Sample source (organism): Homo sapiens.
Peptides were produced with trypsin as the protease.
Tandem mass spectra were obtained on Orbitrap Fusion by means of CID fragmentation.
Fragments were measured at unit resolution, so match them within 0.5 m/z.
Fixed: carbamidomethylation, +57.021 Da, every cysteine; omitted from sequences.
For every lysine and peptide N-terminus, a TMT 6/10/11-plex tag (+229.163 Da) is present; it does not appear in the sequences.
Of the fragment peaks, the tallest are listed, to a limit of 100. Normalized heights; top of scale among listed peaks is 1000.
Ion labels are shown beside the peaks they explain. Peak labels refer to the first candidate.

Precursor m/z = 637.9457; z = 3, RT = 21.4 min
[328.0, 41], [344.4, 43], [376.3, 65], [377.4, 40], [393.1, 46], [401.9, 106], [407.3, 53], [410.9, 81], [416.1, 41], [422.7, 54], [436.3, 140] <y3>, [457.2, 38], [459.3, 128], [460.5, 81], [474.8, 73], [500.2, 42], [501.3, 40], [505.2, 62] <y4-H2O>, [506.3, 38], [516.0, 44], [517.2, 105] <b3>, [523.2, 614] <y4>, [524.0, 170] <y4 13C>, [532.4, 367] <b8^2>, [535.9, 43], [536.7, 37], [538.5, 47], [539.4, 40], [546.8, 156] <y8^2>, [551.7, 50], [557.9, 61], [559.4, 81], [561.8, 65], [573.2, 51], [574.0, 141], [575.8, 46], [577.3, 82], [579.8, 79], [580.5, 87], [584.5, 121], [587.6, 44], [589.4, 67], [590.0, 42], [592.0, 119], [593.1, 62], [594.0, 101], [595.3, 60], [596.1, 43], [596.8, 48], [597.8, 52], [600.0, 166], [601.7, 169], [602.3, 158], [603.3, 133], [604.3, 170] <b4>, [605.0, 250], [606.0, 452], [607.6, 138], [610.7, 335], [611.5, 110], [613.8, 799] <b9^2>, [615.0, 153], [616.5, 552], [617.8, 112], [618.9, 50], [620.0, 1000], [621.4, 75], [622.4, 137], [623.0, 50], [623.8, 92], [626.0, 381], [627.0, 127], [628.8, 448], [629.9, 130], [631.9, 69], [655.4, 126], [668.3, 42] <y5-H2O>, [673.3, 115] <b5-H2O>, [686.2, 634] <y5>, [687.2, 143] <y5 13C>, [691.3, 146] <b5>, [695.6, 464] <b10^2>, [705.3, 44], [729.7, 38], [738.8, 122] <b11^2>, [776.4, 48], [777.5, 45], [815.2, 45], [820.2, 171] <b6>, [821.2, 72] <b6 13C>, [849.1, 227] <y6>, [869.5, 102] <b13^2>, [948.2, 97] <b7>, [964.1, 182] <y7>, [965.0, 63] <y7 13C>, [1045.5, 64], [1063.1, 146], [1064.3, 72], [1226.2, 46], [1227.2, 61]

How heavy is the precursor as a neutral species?
Mass (neutral) 1910.815 Da, computed as (m/z − 1.00728) × 3.

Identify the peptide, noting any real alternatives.
ASESSEQDYYSNM[+15.9949]R
Conf.: 0.99
Could also be: none found

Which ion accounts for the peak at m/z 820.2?
The signal at m/z 820.2 corresponds to b6, namely the first 6 residues (ASESSE), charge 1+.

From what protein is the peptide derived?
RNA-binding protein 45 (RBM45, Q8IUH3), residues 196 to 209.

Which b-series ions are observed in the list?
b3, b4, b5, b6, b7, b8, b9, b10, b11 and b13.